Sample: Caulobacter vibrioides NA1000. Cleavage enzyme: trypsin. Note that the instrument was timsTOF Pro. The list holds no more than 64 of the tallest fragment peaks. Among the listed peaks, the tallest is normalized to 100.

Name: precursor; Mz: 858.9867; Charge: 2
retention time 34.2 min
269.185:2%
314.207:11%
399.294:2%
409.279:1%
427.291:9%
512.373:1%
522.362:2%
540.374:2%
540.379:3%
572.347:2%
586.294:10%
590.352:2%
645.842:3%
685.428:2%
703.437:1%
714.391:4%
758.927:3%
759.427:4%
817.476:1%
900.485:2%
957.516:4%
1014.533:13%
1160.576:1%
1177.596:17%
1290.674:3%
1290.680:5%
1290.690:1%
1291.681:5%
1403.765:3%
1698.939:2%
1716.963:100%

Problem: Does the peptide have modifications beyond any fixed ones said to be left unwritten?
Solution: No, nothing to report.

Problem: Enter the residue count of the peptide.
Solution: Residues: 16.

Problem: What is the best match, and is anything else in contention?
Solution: TVLILYGGSVKPENAR [99%]

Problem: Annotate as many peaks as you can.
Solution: 314.207 (b3+), 399.294 (a4+), 409.279 (b4-H2O+), 427.291 (b4+), 522.362 (b5-H2O+), 540.374 (b5+), 586.294 (y5+), 645.842 (y12++), 685.428 (b6-H2O+), 703.437 (b6+), 714.391 (y6+), 758.927 (y14++), 759.427 (y14++ 13C), 817.476 (b8+), 900.485 (y8+), 957.516 (y9+), 1014.533 (y10+), 1160.576 (y11-NH3+), 1177.596 (y11+), 1290.680 (y12+), 1291.681 (y12+ 13C), 1403.765 (y13+), 1716.963 (prec+)

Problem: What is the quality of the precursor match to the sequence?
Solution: Calculated m/z: 858.9858; error: +1.1 ppm.

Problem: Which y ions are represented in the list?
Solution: y5, y6, y8, y9, y10, y11, y12, y13 and y14.

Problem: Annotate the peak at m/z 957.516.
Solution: Ion y9+ is the peak at m/z 957.516: the last 9 residues (GSVKPENAR), charge 1+.